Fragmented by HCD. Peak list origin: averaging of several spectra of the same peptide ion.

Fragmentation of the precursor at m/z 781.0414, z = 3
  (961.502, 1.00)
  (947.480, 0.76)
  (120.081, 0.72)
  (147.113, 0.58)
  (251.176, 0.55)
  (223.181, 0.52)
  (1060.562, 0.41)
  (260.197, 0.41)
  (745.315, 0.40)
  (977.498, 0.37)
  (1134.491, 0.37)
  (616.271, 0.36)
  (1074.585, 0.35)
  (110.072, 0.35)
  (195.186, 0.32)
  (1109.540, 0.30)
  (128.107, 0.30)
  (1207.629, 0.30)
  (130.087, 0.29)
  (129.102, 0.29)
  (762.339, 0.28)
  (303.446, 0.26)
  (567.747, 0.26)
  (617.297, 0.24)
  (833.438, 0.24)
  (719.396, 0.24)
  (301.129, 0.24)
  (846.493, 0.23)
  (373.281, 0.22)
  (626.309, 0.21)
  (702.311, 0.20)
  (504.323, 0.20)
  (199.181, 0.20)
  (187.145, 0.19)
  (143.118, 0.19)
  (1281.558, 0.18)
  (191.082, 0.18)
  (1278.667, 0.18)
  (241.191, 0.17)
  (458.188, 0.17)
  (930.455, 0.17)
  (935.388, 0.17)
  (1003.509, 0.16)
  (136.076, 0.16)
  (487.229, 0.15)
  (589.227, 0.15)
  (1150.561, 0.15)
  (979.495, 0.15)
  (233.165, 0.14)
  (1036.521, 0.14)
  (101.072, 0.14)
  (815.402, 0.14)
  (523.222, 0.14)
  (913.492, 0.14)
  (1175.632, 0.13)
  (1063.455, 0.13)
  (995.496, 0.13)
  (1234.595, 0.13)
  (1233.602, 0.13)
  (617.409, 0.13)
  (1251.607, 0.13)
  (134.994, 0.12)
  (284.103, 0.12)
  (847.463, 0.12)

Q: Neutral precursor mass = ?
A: Using (m/z − 1.00728) × 3, the mass is 2340.102 Da.

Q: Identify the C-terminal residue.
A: K = lysine.

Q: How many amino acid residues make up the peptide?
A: 20 residues.

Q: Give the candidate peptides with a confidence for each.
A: HYSVEEW[Trp->Kynurenin]QAFINNSSADVLK [secure]

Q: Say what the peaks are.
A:
y9: 947.480
F immonium: 120.081
y1: 147.113
y10: 1060.562
y2: 260.197
b6: 745.315
b9: 1134.491
b5: 616.271
H immonium: 110.072
y11: 1207.629
y1-NH3: 130.087
y1-H2O: 129.102
b9++: 567.747
y8: 833.438
y7: 719.396
b2: 301.129
b10: 1281.558
y12: 1278.667
y9-NH3: 930.455
b7: 935.388
Y immonium: 136.076
b4: 487.229
Q immonium: 101.072
b8-H2O++: 523.222
b8: 1063.455